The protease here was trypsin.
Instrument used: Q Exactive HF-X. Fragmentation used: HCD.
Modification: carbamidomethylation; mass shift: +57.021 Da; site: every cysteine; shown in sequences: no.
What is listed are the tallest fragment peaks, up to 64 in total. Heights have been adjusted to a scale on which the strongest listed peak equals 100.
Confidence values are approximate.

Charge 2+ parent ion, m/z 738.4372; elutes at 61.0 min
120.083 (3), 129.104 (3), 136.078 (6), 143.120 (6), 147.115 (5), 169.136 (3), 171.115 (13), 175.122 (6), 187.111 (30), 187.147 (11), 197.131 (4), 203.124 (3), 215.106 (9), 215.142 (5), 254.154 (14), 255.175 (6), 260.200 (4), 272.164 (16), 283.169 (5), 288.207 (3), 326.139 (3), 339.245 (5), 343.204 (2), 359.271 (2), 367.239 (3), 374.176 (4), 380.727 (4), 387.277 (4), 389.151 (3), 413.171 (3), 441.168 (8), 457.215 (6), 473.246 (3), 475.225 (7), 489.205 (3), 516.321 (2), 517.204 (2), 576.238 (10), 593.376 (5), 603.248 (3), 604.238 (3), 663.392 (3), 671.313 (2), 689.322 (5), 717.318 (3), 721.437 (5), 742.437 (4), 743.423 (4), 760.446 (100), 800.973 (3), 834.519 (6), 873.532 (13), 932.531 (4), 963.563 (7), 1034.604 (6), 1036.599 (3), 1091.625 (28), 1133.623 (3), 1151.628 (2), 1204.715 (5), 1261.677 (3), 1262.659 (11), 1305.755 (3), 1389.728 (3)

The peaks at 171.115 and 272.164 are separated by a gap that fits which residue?
The match is threonine (T): gap 101.049, residue mass 101.048.

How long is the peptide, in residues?
Its length is 14 residues.

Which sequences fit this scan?
VATLGAELQSFVLK [very high]

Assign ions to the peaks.
y1+ (147.115) | y2+ (260.200) | y3+ (359.271) | y5+ (593.376) | y6+ (721.437) | y7+ (834.519) | y8+ (963.563) | y9+ (1034.604) | y10+ (1091.625) | y11+ (1204.715) | y12+ (1305.755) | b2+ (171.115) | b3+ (272.164) | y1-H2O+ (129.104) | b3-H2O+ (254.154) | b4-H2O+ (367.239) | a2+ (143.120) | internal ATLG (343.204) | F immonium (120.083)

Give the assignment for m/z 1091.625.
Peak at m/z 1091.625, assigned y10+: the last 10 residues (GAELQSFVLK), charge 1+.